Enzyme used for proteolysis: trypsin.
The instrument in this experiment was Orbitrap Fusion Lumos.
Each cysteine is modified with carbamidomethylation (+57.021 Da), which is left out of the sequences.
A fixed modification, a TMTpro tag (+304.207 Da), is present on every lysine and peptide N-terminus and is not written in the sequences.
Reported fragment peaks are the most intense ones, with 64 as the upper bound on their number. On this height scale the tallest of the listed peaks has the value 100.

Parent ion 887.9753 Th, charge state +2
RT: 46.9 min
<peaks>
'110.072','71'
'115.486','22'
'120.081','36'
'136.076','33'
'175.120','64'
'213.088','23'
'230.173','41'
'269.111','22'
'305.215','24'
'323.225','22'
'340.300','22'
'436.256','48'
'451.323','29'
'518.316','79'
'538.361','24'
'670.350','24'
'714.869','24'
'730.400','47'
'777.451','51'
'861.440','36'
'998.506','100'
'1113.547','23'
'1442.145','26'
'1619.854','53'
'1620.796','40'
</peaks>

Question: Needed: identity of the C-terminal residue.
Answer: The residue is arginine (R).

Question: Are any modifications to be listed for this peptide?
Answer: No modification to report.

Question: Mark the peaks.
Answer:
175.120,y_1
518.316,y_4
730.400,y_6
861.440,y_7
998.506,y_8
1113.547,y_9
670.350,y_11^2
436.256,b_1
777.451,b_4
213.088,internal PD
269.111,internal HM
110.072,imm. H
305.215,cleaved tag

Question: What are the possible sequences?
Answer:
* MLIDHMPDVMIR 99%

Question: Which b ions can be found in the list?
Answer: b1 and b4.

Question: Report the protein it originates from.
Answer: Diacylglycerol lipase-beta (Daglb, Q91WC9), residues 634 to 645.

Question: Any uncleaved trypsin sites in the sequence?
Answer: There are none.